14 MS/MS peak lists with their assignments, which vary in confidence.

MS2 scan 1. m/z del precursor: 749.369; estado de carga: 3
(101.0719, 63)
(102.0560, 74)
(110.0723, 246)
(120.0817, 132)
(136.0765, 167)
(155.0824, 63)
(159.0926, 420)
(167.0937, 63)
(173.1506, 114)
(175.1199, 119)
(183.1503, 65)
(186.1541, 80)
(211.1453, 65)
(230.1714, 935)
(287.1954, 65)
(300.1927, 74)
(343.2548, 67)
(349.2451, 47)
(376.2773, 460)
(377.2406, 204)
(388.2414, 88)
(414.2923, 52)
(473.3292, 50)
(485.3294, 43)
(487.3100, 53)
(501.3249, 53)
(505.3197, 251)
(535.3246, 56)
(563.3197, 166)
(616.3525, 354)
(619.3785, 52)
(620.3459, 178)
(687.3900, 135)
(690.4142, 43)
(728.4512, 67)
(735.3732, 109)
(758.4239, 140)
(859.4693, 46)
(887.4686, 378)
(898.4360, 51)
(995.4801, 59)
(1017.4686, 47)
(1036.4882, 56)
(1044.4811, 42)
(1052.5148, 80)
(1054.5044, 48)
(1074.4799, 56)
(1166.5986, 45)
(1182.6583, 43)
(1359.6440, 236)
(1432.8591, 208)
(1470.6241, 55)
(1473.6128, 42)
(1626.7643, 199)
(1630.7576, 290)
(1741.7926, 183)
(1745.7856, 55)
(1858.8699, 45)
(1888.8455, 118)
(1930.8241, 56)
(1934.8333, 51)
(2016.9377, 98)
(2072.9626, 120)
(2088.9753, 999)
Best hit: no reliable match

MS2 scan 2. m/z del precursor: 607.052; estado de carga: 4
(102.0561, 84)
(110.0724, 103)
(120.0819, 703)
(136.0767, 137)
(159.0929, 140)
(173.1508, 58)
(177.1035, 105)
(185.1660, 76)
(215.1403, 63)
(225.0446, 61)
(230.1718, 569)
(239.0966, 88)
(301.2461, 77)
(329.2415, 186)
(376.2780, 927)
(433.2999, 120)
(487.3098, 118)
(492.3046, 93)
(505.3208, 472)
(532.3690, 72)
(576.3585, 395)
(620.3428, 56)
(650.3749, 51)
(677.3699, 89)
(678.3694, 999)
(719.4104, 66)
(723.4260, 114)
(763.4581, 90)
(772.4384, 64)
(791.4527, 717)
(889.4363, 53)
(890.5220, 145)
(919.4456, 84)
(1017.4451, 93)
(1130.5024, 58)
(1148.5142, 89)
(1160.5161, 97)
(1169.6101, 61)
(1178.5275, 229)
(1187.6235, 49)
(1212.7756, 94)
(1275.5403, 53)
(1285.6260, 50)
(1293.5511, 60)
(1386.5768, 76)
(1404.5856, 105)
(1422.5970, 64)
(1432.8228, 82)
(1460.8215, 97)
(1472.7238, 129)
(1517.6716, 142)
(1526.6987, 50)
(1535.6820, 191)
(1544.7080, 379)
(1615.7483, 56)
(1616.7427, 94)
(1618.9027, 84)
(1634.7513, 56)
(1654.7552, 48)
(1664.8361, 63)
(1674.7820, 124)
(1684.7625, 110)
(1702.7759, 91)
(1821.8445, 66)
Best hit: (+229.16)-VYDALVLEDSGDASFAEK(+229.16), carrying a calcium ion in place of two protons (+37.947 Da) at an undetermined site
Certainty: high
Other contenders: none
Identified fragments:
imm. E: 102.0561
imm. F: 120.0819
imm. Y: 136.0767
whole tag: 230.1718
a1: 301.2461
b1: 329.2415
y1: 376.2780
y2-H2O: 487.3098
b2: 492.3046
y2: 505.3208
y3: 576.3585
a4: 650.3749
b4: 678.3694
y4: 723.4260
a5: 763.4581
b5: 791.4527
b6: 890.5220
y7-NH3: 1017.4451
y9-H2O: 1160.5161
y9: 1178.5275
y10-H2O: 1275.5403
y10: 1293.5511
y11-H2O: 1404.5856
y11: 1422.5970
y12-H2O: 1517.6716
b12-H2O: 1526.6987
y12: 1535.6820
b12: 1544.7080
b13: 1615.7483
y13-H2O: 1616.7427
y13: 1634.7513
a14: 1674.7820
b14-H2O: 1684.7625
b14: 1702.7759

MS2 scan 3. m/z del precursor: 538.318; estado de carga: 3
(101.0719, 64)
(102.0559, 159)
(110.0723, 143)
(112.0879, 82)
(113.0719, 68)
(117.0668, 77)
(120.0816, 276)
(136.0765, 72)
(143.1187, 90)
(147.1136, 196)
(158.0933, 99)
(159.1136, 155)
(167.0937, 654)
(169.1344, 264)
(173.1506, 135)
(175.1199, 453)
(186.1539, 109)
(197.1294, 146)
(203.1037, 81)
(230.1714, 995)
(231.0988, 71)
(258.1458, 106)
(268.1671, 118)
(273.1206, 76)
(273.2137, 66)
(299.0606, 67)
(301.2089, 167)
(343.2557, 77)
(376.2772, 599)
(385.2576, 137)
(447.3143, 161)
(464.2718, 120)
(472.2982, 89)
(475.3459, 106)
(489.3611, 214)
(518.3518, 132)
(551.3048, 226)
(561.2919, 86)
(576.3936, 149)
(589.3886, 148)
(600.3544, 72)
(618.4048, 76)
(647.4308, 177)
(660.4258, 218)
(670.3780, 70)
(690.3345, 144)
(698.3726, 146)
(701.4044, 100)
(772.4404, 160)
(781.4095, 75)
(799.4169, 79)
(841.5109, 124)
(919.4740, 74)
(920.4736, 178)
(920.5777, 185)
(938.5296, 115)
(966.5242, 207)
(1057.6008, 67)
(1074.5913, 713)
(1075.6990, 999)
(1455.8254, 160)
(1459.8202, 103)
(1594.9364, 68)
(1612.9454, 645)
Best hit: (+229.16)-LEQTAH(+57.02)ATVK(+229.16)
Certainty: high
Other contenders: none
Modifications: a TMT 6/10/11-plex tag on the N-terminus, carbamidomethylation on H6 and a TMT 6/10/11-plex tag on K10
Identified fragments:
imm. Q: 101.0719
imm. E: 102.0559
imm. H: 110.0723
whole tag: 230.1714
b1: 343.2557
y1: 376.2772
b2: 472.2982
y2: 475.3459
b8-NH3^2+: 561.2919
y3: 576.3936
b3: 600.3544
y4: 647.4308
b4: 701.4044
b5: 772.4404
y5: 841.5109
a6: 938.5296
b6: 966.5242
precursor: 1612.9454

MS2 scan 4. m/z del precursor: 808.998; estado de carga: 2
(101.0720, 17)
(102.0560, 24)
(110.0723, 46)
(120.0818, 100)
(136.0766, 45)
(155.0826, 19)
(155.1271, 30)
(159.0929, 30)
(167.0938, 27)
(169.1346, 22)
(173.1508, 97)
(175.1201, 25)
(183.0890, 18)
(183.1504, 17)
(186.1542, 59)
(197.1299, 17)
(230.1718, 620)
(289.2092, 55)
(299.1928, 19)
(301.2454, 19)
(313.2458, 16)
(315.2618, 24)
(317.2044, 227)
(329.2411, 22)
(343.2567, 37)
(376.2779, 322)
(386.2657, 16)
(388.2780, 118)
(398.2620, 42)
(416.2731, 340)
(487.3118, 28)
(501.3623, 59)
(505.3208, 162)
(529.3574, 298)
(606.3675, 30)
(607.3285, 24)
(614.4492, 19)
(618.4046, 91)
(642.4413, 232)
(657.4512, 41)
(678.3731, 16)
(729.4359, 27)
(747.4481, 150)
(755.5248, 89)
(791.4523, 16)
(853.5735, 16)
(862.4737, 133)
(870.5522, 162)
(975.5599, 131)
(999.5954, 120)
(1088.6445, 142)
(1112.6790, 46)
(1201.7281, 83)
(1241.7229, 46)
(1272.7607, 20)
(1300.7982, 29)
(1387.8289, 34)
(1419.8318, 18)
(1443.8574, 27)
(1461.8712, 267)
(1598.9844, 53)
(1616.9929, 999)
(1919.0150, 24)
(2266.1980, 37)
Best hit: (+229.16)-SVILLDEIEK(+229.16)
Certainty: very high
Other contenders: none
Modifications: a TMT 6/10/11-plex tag on the N-terminus and a TMT 6/10/11-plex tag on K10
Identified fragments:
imm. E: 102.0560
whole tag: 230.1718
a1: 289.2092
b1: 317.2044
y1: 376.2779
a2: 388.2780
b2-H2O: 398.2620
b2: 416.2731
y2-H2O: 487.3118
a3: 501.3623
y2: 505.3208
b3: 529.3574
a4: 614.4492
y3: 618.4046
b4: 642.4413
y4-H2O: 729.4359
y4: 747.4481
b5: 755.5248
y5: 862.4737
b6: 870.5522
y6: 975.5599
b7: 999.5954
y7: 1088.6445
b8: 1112.6790
y8: 1201.7281
b9: 1241.7229
y9: 1300.7982
precursor: 1616.9929

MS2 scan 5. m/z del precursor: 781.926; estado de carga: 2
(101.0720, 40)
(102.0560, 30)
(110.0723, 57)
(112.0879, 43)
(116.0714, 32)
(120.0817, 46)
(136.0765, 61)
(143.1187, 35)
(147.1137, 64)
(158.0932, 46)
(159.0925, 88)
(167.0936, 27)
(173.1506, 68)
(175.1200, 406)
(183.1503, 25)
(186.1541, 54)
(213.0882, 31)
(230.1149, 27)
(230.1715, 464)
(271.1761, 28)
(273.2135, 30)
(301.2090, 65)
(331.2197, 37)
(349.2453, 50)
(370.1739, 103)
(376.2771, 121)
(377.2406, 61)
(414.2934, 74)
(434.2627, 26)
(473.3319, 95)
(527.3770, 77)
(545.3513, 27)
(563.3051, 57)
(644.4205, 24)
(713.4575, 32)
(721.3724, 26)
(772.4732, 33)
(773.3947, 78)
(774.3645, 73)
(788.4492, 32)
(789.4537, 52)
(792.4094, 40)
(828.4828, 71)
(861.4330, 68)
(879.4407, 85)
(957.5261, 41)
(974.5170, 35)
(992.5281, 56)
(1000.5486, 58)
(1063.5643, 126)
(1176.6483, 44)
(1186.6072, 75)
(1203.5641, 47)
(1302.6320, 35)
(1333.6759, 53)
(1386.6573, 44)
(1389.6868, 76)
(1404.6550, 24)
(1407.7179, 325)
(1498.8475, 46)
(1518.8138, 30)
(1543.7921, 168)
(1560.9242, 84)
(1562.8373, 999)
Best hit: (+229.16)-FGEGTASLALPDR
Certainty: very high
Other contenders: none
Modifications: a TMT 6/10/11-plex tag on the N-terminus
Identified fragments:
imm. E: 102.0560
imm. R-NH3: 112.0879
imm. F: 120.0817
y1-NH3: 158.0932
y1: 175.1200
internal GTA: 230.1149
whole tag: 230.1715
a1: 349.2453
y3-NH3: 370.1739
b1: 377.2406
b2: 434.2627
b3: 563.3051
b5: 721.3724
b6: 792.4094
b7-H2O: 861.4330
b7: 879.4407
b8-H2O: 974.5170
b8: 992.5281
y10: 1000.5486
b9: 1063.5643
b10: 1176.6483
y12: 1186.6072
precursor: 1562.8373

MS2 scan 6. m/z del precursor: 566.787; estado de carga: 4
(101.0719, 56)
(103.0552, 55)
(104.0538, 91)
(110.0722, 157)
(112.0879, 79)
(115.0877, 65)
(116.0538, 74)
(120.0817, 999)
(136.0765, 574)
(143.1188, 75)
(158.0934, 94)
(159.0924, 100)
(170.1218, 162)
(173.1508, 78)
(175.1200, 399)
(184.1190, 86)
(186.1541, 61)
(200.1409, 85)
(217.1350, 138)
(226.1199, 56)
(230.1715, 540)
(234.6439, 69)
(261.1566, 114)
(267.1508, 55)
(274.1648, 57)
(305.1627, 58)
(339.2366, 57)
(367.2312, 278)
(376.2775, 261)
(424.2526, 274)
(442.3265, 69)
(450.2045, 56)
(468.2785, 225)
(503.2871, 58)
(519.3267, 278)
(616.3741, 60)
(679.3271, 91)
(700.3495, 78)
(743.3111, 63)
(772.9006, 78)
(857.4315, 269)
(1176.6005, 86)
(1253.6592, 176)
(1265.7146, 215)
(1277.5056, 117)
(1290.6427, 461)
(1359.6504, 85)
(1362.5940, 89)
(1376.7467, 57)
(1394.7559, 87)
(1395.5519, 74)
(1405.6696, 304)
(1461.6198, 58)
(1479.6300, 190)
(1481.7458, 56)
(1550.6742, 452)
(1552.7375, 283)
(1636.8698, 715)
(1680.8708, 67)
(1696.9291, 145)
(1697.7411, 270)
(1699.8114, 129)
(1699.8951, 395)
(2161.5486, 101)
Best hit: (+229.16)-HTPFFN(+0.98)NYRPQFYFR
Certainty: high
Other contenders: (+229.16)-HTPFFNN(+0.98)YRPQFYFR, very low
Too few site-determining ions to place the modification firmly.
Modifications: a TMT 6/10/11-plex tag on the N-terminus and deamidation on N6
Identified fragments, assuming the first:
imm. Q: 101.0719
imm. H: 110.0722
imm. R-NH3: 112.0879
imm. F: 120.0817
imm. Y: 136.0765
y1-NH3: 158.0934
y1: 175.1200
b1^2+: 184.1190
internal PQ: 226.1199
whole tag: 230.1715
b2^2+: 234.6439
b3-H2O^2+: 274.1648
y2-NH3: 305.1627
a1: 339.2366
b1: 367.2312
b2: 468.2785
y6: 857.4315
y8: 1176.6005
y9: 1290.6427
y10: 1405.6696
y11: 1552.7375
y12: 1699.8114

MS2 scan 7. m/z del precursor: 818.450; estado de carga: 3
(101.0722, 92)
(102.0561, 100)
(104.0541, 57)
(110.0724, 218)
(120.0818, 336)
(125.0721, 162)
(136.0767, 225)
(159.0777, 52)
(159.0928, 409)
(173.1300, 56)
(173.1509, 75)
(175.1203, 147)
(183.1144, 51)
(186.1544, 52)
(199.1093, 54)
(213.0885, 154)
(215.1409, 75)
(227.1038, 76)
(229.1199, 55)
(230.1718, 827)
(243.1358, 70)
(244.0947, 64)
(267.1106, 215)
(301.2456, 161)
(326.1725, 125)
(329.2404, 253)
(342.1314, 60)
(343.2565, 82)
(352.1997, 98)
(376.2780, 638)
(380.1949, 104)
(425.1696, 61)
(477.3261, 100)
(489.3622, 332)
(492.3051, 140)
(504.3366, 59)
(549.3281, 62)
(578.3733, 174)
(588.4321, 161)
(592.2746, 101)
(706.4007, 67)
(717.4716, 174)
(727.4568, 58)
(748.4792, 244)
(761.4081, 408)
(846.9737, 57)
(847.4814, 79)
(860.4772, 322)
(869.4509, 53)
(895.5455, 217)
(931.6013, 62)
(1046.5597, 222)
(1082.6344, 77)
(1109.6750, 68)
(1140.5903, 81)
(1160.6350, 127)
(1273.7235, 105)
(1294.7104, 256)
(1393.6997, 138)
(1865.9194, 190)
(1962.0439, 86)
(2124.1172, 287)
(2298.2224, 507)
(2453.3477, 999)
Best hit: (+229.16)-VYGPDVWLPDETLEVLK(+229.16) + a sodium ion in place of a proton (+21.982 Da) (site open)
Certainty: high
Other contenders: none
Identified fragments:
imm. E: 102.0561
imm. Y: 136.0767
imm. W: 159.0928
whole tag: 230.1718
a1: 301.2456
b1: 329.2404
y1: 376.2780
y2: 489.3622
b2: 492.3051
b3: 549.3281
y3: 588.4321
y4: 717.4716
b5: 761.4081
y12^2+: 846.9737
y12^2+ isotope: 847.4814
b6: 860.4772
y6: 931.6013
b7: 1046.5597
y9: 1294.7104
b10: 1393.6997
b14: 1865.9194
y15: 1962.0439
precursor: 2453.3477

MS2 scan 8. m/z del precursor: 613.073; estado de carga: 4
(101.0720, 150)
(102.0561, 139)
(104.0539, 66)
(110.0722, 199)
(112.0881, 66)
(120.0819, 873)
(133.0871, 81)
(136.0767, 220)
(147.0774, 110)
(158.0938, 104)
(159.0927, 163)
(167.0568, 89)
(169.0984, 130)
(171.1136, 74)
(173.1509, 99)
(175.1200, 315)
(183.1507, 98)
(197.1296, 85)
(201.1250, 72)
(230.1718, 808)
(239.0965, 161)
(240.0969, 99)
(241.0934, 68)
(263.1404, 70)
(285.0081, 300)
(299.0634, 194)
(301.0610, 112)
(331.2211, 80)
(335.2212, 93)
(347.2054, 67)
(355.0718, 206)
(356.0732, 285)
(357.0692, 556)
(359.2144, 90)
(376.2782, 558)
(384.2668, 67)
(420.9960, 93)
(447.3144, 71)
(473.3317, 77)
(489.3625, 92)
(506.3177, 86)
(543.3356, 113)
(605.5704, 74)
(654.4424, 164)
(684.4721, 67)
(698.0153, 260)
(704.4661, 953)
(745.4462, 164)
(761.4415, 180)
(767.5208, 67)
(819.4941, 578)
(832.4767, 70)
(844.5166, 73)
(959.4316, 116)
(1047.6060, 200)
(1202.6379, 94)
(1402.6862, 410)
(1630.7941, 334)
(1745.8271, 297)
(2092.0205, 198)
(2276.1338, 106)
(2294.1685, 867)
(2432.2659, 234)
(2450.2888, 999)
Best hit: (+229.16)-ELAAFAQFASDLDDATRK(+229.16) plus a sodium ion in place of a proton (+21.982 Da), site not determined
Certainty: low
Other contenders: none
Identified fragments:
imm. Q: 101.0720
imm. E: 102.0561
imm. R-NH3: 112.0881
imm. F: 120.0819
whole tag: 230.1718
a1: 331.2211
b1: 359.2144
y1: 376.2782
b3: 543.3356
y4: 704.4661
b5: 761.4415
y5: 819.4941
b6: 832.4767
y7: 1047.6060
b11: 1402.6862
b13: 1630.7941
b14: 1745.8271

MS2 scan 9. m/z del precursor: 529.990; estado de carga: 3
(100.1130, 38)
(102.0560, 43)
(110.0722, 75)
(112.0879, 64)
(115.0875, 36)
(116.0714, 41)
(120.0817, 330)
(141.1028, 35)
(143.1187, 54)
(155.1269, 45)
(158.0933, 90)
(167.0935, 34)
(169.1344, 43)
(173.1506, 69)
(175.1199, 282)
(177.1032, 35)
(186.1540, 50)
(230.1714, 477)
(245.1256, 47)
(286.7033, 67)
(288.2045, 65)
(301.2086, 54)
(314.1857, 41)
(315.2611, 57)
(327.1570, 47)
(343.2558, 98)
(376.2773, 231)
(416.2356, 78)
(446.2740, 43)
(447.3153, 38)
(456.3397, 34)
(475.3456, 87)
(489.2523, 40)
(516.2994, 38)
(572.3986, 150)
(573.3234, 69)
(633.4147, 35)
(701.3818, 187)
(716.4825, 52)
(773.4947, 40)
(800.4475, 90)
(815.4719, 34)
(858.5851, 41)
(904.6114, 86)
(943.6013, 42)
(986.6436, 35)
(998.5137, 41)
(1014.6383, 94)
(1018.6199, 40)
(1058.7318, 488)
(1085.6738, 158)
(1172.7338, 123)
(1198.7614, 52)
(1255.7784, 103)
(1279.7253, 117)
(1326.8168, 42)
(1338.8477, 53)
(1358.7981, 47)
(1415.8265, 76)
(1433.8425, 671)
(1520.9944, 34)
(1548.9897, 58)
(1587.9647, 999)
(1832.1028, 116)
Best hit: (+229.16)-ADK(+229.16)LGAALGASR
Certainty: very high
Other contenders: none
Modifications: a TMT 6/10/11-plex tag on the N-terminus and a TMT 6/10/11-plex tag on K3
Identified fragments:
imm. R-NH3: 112.0879
y1-NH3: 158.0933
y1: 175.1199
whole tag: 230.1714
y2-NH3: 245.1256
b1: 301.2086
y7-H2O^2+: 314.1857
b2: 416.2356
b3: 773.4947
y9: 815.4719
b5: 943.6013
a6: 986.6436
b6: 1014.6383
b7: 1085.6738
y10: 1172.7338
b8: 1198.7614
b9: 1255.7784
b10: 1326.8168
precursor: 1587.9647

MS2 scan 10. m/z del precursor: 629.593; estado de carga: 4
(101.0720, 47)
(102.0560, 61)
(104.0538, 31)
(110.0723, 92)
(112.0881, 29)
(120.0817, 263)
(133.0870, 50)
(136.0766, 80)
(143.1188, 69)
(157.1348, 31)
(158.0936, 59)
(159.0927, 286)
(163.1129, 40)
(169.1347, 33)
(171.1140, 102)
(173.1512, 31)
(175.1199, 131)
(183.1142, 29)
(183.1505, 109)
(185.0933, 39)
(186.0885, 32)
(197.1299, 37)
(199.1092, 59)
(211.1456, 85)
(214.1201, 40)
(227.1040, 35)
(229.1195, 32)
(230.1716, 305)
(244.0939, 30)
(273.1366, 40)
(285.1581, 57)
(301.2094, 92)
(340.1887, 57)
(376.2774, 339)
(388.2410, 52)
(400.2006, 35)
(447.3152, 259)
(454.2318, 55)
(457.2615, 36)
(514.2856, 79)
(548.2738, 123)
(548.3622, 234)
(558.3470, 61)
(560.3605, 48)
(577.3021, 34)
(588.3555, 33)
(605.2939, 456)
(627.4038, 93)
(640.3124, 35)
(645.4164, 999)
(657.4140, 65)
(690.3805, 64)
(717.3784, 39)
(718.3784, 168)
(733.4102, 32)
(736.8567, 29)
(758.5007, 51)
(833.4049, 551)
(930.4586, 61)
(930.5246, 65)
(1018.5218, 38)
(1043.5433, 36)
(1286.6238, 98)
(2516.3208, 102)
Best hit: (+229.16)-ASC(+57.02)GIDPLENWVNALPTAK(+229.16) with an M+1 precursor
Certainty: very high
Other contenders: none
Modifications: a TMT 6/10/11-plex tag on the N-terminus, carbamidomethylation on C3 and a TMT 6/10/11-plex tag on K19
Identified fragments:
imm. E: 102.0560
internal GI-CO: 143.1188
internal NA-CO: 158.0936
imm. W: 159.0927
internal GI: 171.1140
internal PL-CO: 183.1505
internal NA: 186.0885
internal PT: 199.1092
internal PL: 211.1456
internal VN: 214.1201
internal ID: 229.1195
whole tag: 230.1716
internal EN: 244.0939
internal VNA: 285.1581
b1: 301.2094
internal PLE: 340.1887
y1: 376.2774
b2: 388.2410
internal NWV: 400.2006
y2: 447.3152
internal PLEN: 454.2318
b3: 548.2738
y3: 548.3622
a4: 577.3021
b4: 605.2939
y4-H2O: 627.4038
internal PLENW: 640.3124
y4: 645.4164
a5: 690.3805
b5: 718.3784
y5: 758.5007
b6: 833.4049
b7: 930.4586
b8: 1043.5433
b10: 1286.6238

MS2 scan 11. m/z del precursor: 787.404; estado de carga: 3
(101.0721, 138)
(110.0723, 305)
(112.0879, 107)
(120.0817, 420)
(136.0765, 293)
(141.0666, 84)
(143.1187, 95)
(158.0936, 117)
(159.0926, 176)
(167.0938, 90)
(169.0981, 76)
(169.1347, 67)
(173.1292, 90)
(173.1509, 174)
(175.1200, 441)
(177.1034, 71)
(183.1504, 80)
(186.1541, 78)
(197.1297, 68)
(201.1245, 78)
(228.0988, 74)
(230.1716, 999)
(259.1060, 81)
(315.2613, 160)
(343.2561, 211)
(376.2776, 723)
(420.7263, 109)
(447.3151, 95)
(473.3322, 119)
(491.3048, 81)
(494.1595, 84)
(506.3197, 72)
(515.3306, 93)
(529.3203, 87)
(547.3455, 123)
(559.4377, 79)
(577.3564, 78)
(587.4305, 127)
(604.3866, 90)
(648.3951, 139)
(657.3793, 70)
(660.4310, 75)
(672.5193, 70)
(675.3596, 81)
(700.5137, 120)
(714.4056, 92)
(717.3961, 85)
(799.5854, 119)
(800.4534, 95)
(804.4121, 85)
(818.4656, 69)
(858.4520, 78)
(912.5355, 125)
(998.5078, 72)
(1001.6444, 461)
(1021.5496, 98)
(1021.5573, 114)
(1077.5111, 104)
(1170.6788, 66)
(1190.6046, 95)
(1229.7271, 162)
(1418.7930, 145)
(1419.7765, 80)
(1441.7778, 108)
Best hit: (+229.16)-IYAASTNAFINTGDGLGM(+15.99)AAR with an M+1 precursor
Certainty: moderate
Other contenders: none
Identified fragments:
imm. R-NH3: 112.0879
imm. F: 120.0817
imm. Y: 136.0765
y1-NH3: 158.0936
y1: 175.1200
whole tag: 230.1716
a1: 315.2613
b1: 343.2561
b2: 506.3197
b3: 577.3564
b4: 648.3951
b6-H2O: 818.4656
b8: 1021.5496

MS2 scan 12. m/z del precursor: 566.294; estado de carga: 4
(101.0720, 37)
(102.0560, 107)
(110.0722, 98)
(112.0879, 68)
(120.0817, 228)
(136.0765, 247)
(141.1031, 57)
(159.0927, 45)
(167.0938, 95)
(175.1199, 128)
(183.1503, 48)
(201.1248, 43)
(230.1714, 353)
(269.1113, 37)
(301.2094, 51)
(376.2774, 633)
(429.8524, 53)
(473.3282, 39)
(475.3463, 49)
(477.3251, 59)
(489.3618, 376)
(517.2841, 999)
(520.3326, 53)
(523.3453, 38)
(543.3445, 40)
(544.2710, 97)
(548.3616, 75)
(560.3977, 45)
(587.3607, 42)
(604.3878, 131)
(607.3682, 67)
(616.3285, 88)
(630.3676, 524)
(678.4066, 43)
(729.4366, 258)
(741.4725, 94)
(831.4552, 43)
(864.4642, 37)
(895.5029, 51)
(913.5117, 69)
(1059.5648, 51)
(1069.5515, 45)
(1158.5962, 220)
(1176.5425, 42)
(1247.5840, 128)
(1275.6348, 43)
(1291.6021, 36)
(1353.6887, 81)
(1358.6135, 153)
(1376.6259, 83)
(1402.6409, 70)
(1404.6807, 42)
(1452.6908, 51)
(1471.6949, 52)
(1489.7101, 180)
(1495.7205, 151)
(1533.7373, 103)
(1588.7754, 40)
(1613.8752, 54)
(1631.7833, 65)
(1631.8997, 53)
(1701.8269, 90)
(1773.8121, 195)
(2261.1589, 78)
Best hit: (+229.16)-ATDIVIEAATENYDLK(+229.16) with a calcium ion in place of two protons (+37.947 Da); the site is not settled
Certainty: high
Other contenders: none
Identified fragments:
imm. E: 102.0560
imm. Y: 136.0765
whole tag: 230.1714
b1: 301.2094
y1: 376.2774
y2: 489.3618
b3: 517.2841
y3-NH3: 587.3607
y3: 604.3878
b4: 630.3676
b5: 729.4366
y5-NH3: 864.4642
y9: 1291.6021
y10-H2O: 1402.6409
b12: 1495.7205
y11: 1533.7373
b14: 1773.8121

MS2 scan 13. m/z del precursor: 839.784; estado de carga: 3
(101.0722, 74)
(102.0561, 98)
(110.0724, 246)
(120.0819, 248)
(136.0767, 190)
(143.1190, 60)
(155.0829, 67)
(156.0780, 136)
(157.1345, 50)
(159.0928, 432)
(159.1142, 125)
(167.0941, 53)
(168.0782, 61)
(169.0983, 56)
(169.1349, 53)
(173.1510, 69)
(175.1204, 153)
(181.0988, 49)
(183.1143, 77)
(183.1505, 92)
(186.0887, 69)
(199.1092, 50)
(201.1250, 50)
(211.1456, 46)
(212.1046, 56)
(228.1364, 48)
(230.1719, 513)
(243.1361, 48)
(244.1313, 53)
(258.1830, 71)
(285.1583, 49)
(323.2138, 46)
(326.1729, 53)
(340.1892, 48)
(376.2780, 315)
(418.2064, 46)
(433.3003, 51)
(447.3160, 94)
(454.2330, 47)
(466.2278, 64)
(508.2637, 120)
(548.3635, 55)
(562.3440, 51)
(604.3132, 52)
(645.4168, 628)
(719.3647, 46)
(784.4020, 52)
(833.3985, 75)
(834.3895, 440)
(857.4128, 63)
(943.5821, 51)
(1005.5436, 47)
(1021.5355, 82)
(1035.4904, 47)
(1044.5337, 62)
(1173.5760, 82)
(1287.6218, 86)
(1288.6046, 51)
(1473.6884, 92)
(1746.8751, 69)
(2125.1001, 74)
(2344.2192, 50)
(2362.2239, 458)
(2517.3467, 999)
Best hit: no reliable match

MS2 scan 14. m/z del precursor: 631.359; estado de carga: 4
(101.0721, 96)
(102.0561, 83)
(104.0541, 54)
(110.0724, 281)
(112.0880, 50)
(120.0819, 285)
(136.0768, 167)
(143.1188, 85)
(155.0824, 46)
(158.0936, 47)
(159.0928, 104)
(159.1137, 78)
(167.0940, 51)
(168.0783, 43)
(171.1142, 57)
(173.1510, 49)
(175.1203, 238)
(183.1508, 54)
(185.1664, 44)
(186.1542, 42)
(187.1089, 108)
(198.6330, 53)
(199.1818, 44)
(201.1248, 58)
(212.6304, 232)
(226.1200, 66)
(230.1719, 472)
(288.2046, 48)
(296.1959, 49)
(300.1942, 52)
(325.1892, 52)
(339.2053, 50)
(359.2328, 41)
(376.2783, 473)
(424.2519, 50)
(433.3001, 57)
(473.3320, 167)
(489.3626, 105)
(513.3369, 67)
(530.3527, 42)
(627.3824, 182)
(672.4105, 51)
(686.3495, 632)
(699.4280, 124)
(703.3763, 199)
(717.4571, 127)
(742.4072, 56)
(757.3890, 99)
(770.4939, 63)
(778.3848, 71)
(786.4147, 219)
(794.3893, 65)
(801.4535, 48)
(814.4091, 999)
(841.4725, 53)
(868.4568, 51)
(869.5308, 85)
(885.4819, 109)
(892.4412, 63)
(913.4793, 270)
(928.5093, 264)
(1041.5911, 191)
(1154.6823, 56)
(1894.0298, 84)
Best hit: (+229.16)-H(+57.02)FDQVIGVSVLLSVDNHK(+229.16)
Certainty: moderate
Other contenders: none
Identified fragments:
imm. Q: 101.0721
imm. H: 110.0724
imm. F: 120.0819
internal IG-CO: 143.1188
internal VS-CO: 159.1137
internal IG: 171.1142
internal VS: 187.1089
internal LS: 201.1248
b1^2+: 212.6304
whole tag: 230.1719
internal SVL: 300.1942
y1: 376.2783
b1: 424.2519
y2: 513.3369
y3: 627.3824
b3: 686.3495
y4: 742.4072
a4: 786.4147
b4: 814.4091
y5: 841.4725
a5: 885.4819
b5: 913.4793
y6: 928.5093
y7: 1041.5911
y8: 1154.6823

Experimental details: The biological source of the sample is Cupriavidus necator H16. The proteins had been digested by trypsin. Instrument of acquisition: Q Exactive. Fragment peaks have been charge-reduced to 1+ wherever their charge could be determined.